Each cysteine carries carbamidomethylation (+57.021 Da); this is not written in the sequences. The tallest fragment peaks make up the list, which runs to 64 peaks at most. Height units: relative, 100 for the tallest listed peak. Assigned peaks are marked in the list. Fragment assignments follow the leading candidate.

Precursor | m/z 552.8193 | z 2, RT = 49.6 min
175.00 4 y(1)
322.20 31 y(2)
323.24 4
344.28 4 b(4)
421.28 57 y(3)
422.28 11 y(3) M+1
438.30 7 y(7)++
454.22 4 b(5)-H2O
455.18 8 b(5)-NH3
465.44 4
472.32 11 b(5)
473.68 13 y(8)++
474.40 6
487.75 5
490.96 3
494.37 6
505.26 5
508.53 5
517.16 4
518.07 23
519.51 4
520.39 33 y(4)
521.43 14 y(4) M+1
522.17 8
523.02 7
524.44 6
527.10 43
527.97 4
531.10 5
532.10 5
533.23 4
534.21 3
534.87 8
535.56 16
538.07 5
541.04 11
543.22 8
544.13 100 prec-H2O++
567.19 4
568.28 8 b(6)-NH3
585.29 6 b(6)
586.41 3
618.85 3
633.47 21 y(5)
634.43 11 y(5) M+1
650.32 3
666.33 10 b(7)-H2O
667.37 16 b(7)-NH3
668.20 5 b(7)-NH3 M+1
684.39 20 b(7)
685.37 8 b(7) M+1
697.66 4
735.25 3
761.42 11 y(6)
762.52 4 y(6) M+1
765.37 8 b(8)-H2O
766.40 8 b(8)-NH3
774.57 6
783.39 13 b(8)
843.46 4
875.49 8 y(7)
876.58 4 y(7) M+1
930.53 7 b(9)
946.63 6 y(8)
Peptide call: GTANQLVVFR
Confidence in the match: 0.99
Other possibilities: none close
Error: +13.8 ppm
Residues whose order the peaks leave open: G1-T2

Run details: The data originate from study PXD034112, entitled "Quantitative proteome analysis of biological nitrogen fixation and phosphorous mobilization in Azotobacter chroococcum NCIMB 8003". The sample: organism: Azotobacter chroococcum; strain: NCIMB 8003; material: cells. Proteolytic enzyme: trypsin. Instrument: Orbitrap Fusion; fragmentation: CID. Fragments were measured at unit resolution, so match them within 0.5 m/z.